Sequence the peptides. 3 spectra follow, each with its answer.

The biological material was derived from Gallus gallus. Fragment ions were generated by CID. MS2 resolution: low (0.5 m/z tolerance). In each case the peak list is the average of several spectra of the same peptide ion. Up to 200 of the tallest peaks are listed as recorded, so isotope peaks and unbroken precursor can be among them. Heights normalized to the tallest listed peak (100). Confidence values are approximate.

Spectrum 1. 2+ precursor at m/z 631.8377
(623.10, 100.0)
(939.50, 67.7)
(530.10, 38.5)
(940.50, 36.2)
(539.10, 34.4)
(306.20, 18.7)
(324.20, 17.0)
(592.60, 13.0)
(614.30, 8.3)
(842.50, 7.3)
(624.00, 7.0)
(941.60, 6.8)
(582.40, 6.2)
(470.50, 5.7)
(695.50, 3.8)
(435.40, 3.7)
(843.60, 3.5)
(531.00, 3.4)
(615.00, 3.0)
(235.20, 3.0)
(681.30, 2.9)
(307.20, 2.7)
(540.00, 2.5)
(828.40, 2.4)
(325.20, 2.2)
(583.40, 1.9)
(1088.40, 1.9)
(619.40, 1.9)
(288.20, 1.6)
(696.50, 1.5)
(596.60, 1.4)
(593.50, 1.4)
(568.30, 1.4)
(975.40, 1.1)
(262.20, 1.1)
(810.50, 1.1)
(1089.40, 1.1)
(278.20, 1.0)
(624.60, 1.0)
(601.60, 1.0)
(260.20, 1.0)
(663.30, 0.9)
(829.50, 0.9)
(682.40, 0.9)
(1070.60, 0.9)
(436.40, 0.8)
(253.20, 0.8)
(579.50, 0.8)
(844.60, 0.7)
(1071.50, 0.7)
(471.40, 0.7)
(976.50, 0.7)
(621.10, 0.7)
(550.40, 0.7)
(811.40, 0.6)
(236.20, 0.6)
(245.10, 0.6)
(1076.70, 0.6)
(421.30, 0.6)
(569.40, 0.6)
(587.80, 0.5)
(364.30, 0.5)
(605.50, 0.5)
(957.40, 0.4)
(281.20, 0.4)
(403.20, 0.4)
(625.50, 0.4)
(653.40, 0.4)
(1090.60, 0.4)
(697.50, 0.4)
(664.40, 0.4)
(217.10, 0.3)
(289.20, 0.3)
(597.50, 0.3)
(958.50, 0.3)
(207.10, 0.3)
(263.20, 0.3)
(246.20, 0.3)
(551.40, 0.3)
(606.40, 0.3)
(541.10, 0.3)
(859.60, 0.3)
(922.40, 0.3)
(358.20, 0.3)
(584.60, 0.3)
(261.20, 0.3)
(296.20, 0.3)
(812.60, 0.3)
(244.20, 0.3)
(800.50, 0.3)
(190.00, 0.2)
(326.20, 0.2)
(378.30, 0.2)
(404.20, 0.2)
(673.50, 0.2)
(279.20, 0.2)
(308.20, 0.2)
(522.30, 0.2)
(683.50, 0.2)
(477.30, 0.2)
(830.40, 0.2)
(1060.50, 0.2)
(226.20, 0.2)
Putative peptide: ADHPFLFFIR
P(correct): 0.99
Runners-up: n/a
Monoisotopic mass: 1261.6608 Da
Species: Gallus gallus
Peaks accounted for:
* 306.20 = b3-H2O
* 324.20 = b3
* 435.40 = y3
* 436.40 = y3 isotope
* 470.50 = y7++
* 539.10 = y8++
* 582.40 = y4
* 583.40 = y4 isotope
* 623.10 = p-H2O++
* 681.30 = b6
* 682.40 = b6 isotope
* 695.50 = y5
* 696.50 = y5 isotope
* 828.40 = b7
* 829.50 = b7 isotope
* 842.50 = y6
* 843.60 = y6 isotope
* 939.50 = y7
* 940.50 = y7 isotope

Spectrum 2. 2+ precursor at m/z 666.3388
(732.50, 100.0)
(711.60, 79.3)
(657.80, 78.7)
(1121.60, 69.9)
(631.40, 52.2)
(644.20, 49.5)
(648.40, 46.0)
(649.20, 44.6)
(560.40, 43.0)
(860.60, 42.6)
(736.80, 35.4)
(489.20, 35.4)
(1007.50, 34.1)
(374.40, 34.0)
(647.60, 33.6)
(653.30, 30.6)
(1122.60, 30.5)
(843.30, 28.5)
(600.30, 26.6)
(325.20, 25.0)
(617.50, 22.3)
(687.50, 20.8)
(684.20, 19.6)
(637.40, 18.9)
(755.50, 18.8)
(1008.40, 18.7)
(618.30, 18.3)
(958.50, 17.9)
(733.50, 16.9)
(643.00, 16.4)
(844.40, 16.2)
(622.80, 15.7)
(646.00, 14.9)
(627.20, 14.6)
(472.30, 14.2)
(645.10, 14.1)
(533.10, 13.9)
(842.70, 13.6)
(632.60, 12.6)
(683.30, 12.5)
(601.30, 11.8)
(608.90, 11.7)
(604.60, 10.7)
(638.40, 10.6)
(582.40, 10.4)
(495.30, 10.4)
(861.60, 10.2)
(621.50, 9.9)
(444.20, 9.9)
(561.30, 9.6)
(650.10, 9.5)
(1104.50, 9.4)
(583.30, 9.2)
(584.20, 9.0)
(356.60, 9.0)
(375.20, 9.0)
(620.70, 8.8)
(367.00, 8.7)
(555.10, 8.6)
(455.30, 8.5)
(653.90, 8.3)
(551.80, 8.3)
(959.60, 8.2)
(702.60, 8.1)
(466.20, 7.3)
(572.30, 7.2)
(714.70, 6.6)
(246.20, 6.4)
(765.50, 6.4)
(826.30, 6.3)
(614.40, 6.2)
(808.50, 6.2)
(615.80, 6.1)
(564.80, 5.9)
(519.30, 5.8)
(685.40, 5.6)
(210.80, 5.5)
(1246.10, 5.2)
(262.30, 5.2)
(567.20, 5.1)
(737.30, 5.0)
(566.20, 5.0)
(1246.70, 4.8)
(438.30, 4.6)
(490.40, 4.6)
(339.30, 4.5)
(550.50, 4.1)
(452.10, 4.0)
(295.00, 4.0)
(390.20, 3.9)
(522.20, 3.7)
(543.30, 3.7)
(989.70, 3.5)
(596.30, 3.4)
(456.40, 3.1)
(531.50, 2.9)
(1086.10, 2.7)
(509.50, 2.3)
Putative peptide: PINFQTAADQAR
P(correct): 0.99
Runners-up: n/a
Monoisotopic mass: 1330.6630 Da
Species: Gallus gallus
Peaks accounted for:
* 246.20 = y2
* 325.20 = b3
* 367.00 = y7++
* 374.40 = y3
* 375.20 = y3 isotope
* 444.20 = a4
* 455.30 = b4-NH3
* 456.40 = b4-NH3 isotope
* 472.30 = b4
* 489.20 = y4
* 490.40 = y4 isotope
* 543.30 = y5-NH3
* 560.40 = y5
* 561.30 = y5 isotope
* 572.30 = a5
* 582.40 = b5-H2O
* 600.30 = b5
* 601.30 = b5 isotope
* 614.40 = y6-NH3
* 631.40 = y6
* 632.60 = y6 isotope
* 657.80 = p-H2O++
* 683.30 = b6-H2O
* 732.50 = y7
* 733.50 = y7 isotope
* 755.50 = b7-NH3
* 860.60 = y8
* 861.60 = y8 isotope
* 958.50 = b9
* 959.60 = b9 isotope
* 1007.50 = y9
* 1008.40 = y9 isotope
* 1104.50 = y10-NH3
* 1121.60 = y10
* 1122.60 = y10 isotope

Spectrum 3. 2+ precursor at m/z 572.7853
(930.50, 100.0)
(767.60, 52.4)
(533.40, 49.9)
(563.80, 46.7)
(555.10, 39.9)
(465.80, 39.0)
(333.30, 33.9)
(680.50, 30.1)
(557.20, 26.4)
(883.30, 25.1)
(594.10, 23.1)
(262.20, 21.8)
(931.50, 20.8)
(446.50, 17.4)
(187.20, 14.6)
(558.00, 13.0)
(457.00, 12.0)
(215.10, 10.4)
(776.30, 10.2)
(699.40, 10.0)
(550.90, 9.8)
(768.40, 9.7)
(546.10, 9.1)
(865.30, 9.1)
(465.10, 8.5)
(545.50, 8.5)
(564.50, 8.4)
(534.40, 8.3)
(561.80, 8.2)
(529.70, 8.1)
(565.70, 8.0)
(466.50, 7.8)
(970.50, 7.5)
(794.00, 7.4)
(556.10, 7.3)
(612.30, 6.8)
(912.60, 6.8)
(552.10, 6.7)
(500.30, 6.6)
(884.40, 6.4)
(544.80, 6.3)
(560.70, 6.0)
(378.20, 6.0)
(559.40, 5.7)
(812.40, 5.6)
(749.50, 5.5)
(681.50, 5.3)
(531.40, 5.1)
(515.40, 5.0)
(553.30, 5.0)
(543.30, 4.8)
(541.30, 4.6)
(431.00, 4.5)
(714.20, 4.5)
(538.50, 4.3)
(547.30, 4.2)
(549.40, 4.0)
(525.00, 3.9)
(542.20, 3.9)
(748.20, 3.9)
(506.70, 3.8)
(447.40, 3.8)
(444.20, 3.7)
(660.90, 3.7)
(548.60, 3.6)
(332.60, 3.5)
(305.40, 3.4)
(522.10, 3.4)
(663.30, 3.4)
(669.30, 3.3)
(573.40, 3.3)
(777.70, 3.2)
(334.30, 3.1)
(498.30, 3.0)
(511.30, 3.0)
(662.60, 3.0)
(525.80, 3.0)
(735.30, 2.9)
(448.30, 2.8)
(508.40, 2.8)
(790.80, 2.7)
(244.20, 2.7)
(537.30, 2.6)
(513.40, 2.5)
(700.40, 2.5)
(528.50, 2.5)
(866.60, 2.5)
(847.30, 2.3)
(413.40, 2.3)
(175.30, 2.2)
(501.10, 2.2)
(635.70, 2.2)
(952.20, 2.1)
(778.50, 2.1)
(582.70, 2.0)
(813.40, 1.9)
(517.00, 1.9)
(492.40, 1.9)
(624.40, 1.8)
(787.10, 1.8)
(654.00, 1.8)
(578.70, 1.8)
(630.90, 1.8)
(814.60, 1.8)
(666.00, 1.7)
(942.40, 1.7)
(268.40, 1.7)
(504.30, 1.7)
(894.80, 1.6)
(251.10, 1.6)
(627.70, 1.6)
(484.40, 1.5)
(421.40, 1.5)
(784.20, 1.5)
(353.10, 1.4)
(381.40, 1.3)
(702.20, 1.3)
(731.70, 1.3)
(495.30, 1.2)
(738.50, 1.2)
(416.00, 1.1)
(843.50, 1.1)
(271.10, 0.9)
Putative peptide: DVYSFSLASR
P(correct): 0.99
Runners-up: n/a
Monoisotopic mass: 1143.5560 Da
Species: Gallus gallus
Peaks accounted for:
* 175.30 = y1
* 187.20 = a2
* 215.10 = b2
* 244.20 = y2-H2O
* 262.20 = y2
* 333.30 = y3
* 378.20 = b3
* 446.50 = y4
* 457.00 = y8-H2O++
* 465.10 = b4
* 465.80 = y8++
* 533.40 = y5
* 534.40 = y5 isotope
* 563.80 = p-H2O++
* 612.30 = b5
* 680.50 = y6
* 699.40 = b6
* 700.40 = b6 isotope
* 749.50 = y7-H2O
* 767.60 = y7
* 768.40 = y7 isotope
* 812.40 = b7
* 813.40 = b7 isotope
* 883.30 = b8
* 884.40 = b8 isotope
* 912.60 = y8-H2O
* 930.50 = y8
* 931.50 = y8 isotope
* 970.50 = b9